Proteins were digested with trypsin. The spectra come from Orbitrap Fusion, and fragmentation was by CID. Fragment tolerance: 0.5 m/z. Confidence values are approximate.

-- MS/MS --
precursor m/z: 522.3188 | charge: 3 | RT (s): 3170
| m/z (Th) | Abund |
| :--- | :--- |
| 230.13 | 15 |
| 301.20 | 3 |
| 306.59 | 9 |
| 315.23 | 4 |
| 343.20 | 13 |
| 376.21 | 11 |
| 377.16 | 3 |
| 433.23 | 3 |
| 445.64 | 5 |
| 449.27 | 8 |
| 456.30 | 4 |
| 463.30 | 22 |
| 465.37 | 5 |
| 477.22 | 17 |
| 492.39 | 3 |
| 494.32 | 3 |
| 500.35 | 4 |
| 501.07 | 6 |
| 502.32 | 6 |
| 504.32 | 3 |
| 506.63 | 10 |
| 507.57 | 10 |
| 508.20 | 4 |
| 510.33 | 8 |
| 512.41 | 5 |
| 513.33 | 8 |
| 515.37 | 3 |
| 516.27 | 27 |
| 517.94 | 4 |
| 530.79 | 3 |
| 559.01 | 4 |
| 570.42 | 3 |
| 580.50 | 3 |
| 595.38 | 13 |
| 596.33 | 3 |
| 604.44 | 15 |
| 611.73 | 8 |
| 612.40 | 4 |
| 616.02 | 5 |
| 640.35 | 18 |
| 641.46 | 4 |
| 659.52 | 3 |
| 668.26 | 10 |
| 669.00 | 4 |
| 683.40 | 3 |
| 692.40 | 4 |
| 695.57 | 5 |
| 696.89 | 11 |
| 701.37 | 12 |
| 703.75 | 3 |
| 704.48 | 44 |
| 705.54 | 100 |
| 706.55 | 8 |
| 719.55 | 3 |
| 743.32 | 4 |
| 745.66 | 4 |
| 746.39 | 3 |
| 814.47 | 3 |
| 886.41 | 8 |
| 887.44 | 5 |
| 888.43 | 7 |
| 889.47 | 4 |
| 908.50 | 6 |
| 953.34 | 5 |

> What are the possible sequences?
[TMT6plex]-ILRPSEYTK[TMT6plex] [99%]

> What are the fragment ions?
b3++ = 306.59 | a1+ = 315.23 | b1+ = 343.20 | y1+ = 376.21 | y1+ iso1 = 377.16 | b2+ = 456.30 | b6++ = 463.30 | y2+ or y6++ = 477.22 | prec-H2O+++ = 516.27 | b8++ or b3-NH3+ = 595.38 | b3+ = 612.40 | y3+ = 640.35 | y3+ iso1 = 641.46 | y6+ = 953.34

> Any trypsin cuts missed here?
The peptide contains none.